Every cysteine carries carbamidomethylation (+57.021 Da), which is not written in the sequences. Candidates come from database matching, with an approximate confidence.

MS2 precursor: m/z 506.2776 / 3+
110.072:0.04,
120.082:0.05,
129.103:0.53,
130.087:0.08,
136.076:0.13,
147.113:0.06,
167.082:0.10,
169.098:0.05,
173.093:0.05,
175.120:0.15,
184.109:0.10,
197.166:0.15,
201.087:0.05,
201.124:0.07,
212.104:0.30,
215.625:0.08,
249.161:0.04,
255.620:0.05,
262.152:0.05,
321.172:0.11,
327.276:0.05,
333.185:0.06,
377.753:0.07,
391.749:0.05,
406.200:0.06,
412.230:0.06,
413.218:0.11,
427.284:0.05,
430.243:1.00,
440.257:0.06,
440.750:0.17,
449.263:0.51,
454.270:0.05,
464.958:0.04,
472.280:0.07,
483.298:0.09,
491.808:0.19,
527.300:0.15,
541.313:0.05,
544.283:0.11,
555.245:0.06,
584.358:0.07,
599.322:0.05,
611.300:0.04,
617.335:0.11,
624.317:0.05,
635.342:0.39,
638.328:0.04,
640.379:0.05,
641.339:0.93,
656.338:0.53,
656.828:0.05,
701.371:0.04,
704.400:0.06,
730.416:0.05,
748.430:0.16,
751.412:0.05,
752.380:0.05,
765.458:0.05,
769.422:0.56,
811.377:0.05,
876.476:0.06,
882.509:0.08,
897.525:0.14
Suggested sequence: KTIEYLQPNPASR
Posterior probability: 99%
Modifications: none; Calculated monoisotopic mass: 1515.8045 Da; Mass error: +4.2 ppm; From protein: Endophilin-A1 (SH3GL2, Q99962); Protein's organism: Homo sapiens
Assignments: Imm-Y at 136.08; int. PA at 169.10; y1 at 175.12; int. PN-CO at 184.11; int. PN at 212.10; y4(2+) at 215.63; y2 at 262.15; y6(2+) at 321.17; y3 at 333.19; int. IEY at 406.20; y4-H2O at 412.23; y4-NH3 at 413.22; y4 at 430.24; b4-H2O at 454.27; b4 at 472.28; y5 at 544.28; b5-H2O at 617.34; y6-NH3 at 624.32; b5 at 635.34; y6 at 641.34; b6-H2O at 730.42; b6 at 748.43; y7-NH3 at 752.38; b7 at 876.48

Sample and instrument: The material is from Homo sapiens. Fragmentation technique: HCD.